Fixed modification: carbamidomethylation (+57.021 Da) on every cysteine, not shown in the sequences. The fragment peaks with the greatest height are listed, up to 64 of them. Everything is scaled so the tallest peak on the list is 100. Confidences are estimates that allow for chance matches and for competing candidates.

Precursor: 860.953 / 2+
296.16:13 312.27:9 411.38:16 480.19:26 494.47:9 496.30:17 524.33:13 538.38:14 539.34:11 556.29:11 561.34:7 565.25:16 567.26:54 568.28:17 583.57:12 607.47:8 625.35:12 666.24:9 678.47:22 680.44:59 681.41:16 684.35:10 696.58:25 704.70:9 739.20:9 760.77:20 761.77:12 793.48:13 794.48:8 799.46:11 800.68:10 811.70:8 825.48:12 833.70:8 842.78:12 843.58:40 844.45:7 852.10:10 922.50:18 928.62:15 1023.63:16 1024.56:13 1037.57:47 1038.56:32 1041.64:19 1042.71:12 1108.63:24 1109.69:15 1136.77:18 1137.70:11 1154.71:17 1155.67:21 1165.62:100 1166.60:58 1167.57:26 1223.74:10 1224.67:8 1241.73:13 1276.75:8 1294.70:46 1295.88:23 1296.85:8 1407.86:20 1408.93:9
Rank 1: VTILEGADEILSGFEK - near certain, 99%
Modified residues: none | Share of listed intensity explained: 67% | Bonds covered: 11 of 15 | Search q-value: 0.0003 | Source protein: Dihydrolipoyl dehydrogenase (HNR31_000918, A0A7W0BXL3) | Observed mass: 1719.891 Da | Stretches of unproven order: T2-I3, G13-K16
What each peak is:
480.19,y4
538.38,b5-H2O
556.29,b5
567.26,y5
568.28,y5+i
583.57,y11^2
680.44,y6
681.41,y6+i
684.35,b7
704.70,y13^2
793.48,y7
794.48,y7+i
799.46,b8
811.70,y15^2
852.10,precursor-H2O^2
922.50,y8
928.62,b9
1023.63,b10-H2O
1037.57,y9
1038.56,y9+i
1041.64,b10
1042.71,b10+i
1108.63,y10
1109.69,y10+i
1136.77,b11-H2O
1137.70,b11-H2O+i
1154.71,b11
1165.62,y11
1166.60,y11+i
1223.74,b12-H2O
1241.73,b12
1276.75,y12-H2O
1294.70,y12
1295.88,y12+i
1407.86,y13
1408.93,y13+i

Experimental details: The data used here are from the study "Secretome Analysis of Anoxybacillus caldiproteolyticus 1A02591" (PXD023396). Sample source (organism): Thermaerobacillus caldiproteolyticus. Recorded for this sample: strain: 1A02591; material: culture supernatant (secretome); medium: casein medium (0.3% casein, 0.2% yeast extract, artificial seawater, pH 7.5); time: 12 h growth at 55°C; extract: TCA/acetone precipitated proteins, trypsin digest; genome: JAEILW000000000. The proteins had been digested by trypsin. Data were collected with CID fragmentation on LTQ Orbitrap Elite. Fragment m/z values are accurate only to about 0.5.